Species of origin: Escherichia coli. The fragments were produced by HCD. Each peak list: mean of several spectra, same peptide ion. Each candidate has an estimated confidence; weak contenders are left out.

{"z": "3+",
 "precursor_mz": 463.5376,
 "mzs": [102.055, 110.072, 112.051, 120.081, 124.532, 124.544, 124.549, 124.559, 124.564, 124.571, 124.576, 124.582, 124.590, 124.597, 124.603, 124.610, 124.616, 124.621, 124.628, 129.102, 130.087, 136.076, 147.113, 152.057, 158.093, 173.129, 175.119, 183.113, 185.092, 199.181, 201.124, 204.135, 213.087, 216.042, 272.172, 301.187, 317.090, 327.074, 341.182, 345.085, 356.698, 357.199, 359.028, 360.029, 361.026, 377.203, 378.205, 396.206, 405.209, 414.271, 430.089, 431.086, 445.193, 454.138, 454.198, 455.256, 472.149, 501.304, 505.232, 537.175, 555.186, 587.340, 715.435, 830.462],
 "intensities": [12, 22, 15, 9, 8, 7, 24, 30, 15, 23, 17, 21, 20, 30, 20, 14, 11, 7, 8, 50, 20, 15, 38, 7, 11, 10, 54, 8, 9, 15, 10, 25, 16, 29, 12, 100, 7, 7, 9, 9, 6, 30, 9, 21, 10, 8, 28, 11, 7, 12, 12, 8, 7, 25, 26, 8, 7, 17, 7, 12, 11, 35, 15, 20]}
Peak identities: 301.19 y3 | 129.10 y1-H2O | 147.11 y1 | 216.04 immonium Y(ph) | 204.14 y2 | 454.14 b3-H2O | 130.09 y1-NH3 | 501.30 y5 | 136.08 immonium Y | 414.27 y4 | 102.06 a1 | 555.19 b4-H2O | 201.12 a2 | 472.15 b3
Proposed sequence: EVY(+79.97)TEDASLPGK
Confidence: 0.98
Modified residues: phosphorylation on Y3; Elemental formula: C57H90N13O25P; Calculated monoisotopic mass: 1387.5908 Da; Intensity explained: 33%; Source protein: Protein TraP (traP, P41068); Location: 161-172; Protein's organism: Escherichia coli